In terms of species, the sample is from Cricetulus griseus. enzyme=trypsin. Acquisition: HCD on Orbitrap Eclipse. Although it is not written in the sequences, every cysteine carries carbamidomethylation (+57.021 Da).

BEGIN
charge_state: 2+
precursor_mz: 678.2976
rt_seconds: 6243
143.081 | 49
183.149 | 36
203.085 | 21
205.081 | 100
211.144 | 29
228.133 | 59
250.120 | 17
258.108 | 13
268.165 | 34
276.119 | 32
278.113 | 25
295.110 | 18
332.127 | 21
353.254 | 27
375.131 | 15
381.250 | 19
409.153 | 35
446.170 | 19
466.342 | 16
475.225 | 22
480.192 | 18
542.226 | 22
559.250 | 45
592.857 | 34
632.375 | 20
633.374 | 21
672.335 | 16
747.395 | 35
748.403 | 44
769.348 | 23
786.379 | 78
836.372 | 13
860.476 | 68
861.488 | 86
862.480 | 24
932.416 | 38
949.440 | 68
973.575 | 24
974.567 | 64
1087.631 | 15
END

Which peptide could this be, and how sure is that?
LNMEAINYMAAD (prob. 0.99)

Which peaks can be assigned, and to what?
205.081: y2+
228.133: b2+
258.108: y3-H2O+
276.119: y3+
332.127: int. MEA
375.131: int. NME
409.153: int. NYM
446.170: int. NMEA
480.192: int. NYMA
542.226: b5-NH3+
559.250: b5+
672.335: b6+
769.348: b7-NH3+
786.379: b7+
932.416: b8-NH3+
949.440: b8+

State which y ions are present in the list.
y2 and y3.